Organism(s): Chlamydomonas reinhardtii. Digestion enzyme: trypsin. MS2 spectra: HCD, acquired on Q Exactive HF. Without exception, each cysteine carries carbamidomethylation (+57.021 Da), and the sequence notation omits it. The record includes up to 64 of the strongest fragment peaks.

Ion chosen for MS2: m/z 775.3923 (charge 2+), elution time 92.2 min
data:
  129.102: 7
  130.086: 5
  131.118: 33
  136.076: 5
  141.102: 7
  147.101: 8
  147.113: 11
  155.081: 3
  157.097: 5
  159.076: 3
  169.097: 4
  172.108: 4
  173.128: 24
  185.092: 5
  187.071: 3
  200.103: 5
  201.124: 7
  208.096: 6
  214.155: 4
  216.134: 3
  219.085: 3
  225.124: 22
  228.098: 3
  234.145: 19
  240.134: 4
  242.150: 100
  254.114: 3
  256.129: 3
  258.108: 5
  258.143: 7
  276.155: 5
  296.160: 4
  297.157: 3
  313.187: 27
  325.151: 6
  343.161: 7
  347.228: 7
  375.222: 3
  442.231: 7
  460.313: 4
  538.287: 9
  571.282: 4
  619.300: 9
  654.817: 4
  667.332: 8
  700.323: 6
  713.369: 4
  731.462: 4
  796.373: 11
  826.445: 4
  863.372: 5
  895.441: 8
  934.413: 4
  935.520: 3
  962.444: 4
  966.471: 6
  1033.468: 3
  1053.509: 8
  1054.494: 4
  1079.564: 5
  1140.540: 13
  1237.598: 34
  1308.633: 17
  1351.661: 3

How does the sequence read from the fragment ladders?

Neutral precursor mass: 1548.770 Da, from m/z 775.3923 at charge 2+.

y-ion series, C-terminus onward, starting at 19.018 (water plus a proton):
y1 147.113: +128.095 = K
y2 276.155: +129.042 = E
y3 375.222: +99.067 = V
y4 538.287: +163.065 = Y
y5 667.332: +129.045 = E
y6 796.373: +129.041 = E
y7 895.441: +99.068 = V
y8 966.471: +71.030 = A
y9 1053.509: +87.038 = S
y10 1140.540: +87.031 = S
y11 1237.598: +97.058 = P
y12 1308.633: +71.035 = A
From the last y ion to the intact peptide (MH+): 241.14 = a gap consistent with L/I + Q

b series read N-terminus first; origin at a proton (1.007):
b2 242.150: +241.143 = a gap consistent with L/I + Q
b3 313.187: +71.037 = A

Sequence with mass gaps: <gap 241.143>APSSAVEEYVEK.

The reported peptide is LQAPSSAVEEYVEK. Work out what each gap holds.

Gap 241.143 -> LQ (241.143)
Its calculated mass is 1548.767 Da, and the precursor gives 1548.770.

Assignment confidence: firm, 99%
Fragment matches:
129.102,y1-H2O
130.086,y1-NH3
136.076,imm. Y
141.102,internal-AP-CO
147.113,y1
157.097,internal-PS-CO
159.076,internal-SA
169.097,internal-AP
172.108,internal-QA-CO
185.092,internal-PS
200.103,internal-QA
214.155,a2
225.124,b2-NH3
242.150,b2
256.129,internal-APS
258.143,y2-H2O
276.155,y2
296.160,b3-NH3
297.157,internal-QAP
313.187,b3
343.161,internal-APSS
375.222,y3
442.231,internal-PSSAV
538.287,y4
619.300,y11++
654.817,y12++
667.332,y5
796.373,y6
895.441,y7
966.471,y8
1053.509,y9
1140.540,y10
1237.598,y11
1308.633,y12